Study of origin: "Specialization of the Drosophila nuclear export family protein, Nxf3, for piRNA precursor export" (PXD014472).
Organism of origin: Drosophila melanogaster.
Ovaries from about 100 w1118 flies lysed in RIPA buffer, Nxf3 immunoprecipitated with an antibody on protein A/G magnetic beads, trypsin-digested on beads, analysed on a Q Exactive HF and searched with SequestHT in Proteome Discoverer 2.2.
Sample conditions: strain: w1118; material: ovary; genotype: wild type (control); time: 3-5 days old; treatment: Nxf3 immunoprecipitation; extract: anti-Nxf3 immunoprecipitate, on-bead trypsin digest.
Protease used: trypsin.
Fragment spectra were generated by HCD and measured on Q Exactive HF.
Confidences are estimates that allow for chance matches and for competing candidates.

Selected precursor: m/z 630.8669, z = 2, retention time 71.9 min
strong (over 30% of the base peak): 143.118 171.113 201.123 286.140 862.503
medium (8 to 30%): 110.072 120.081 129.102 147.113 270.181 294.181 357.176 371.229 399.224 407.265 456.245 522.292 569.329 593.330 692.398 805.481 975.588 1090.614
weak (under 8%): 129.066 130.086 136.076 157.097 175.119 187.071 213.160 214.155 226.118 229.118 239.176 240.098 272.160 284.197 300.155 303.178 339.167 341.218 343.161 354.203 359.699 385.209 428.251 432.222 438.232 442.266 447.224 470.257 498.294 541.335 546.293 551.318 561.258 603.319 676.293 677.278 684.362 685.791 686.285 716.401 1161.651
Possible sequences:
- VADIGIVADLFK (prob. 0.99)
Mods: none | Elemental formula: C59H97N13O17 | Precursor error: +5.3 ppm | Matched intensity: 86% | Backbone bonds with an ion: 11 of 11 | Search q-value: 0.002 | Peptide ends: one end was not made by the enzyme
Ions assigned: 286.140 [b_3], 862.503 [y_8], 171.113 [b_2], 143.118 [a_2], 201.123 [int. DI-CO], 692.398 [y_6], 593.330 [y_5], 456.245 [b_5], 407.265 [y_3], 294.181 [y_2], 371.229 [a_4], 1090.614 [y_10], 129.102 [y_1-H2O], 399.224 [b_4], 522.292 [y_4], 147.113 [y_1], 805.481 [y_7], 569.329 [b_6], 357.176 [int. ADIG], 975.588 [y_9], 120.081 [immonium F], 270.181 [int. GIV], 229.118 [int. DI], 300.155 [int. ADI], 1161.651 [y_11], 541.335 [a_6], 428.251 [a_5], 284.197 [int. IGI], 341.218 [int. GIVA], 130.086 [y_1-NH3], 438.232 [b_5-H2O], 447.224 [int. ADLF], 213.160 [int. IV], 187.071 [int. AD], 551.318 [b_6-H2O]